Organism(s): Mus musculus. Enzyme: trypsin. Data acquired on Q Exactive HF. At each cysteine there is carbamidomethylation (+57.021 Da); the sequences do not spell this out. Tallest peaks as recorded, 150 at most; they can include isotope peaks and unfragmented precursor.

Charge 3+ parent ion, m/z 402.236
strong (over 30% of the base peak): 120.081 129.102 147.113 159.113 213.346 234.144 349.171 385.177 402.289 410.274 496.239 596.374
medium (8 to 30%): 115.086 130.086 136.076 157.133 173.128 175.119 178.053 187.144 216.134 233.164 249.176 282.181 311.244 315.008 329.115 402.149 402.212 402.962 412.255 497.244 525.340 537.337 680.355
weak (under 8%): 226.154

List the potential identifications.
SVKPLALFDSK (secure, 99%)

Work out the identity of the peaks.
147.11 -> y1 +K; 234.14 -> y2 +S; 349.17 -> y3 +D; 496.24 -> y4 +F; 680.36 -> y6 +AL; 412.26 -> b4; 525.34 -> b5 +L; 596.37 -> b6 +A; 129.10 -> y1-H2O; 130.09 -> y1-NH3; 216.13 -> y2-H2O; 159.11 -> a2; 226.15 -> int(KP); 282.18 -> int(PLA); 410.27 -> int(KPLA); 120.08 -> F immonium; 497.24 -> y4 M+1

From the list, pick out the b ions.
b4, b5 and b6.

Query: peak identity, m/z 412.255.
The peak at m/z 412.255 is b4: the first 4 residues (SVKP), charge 1+.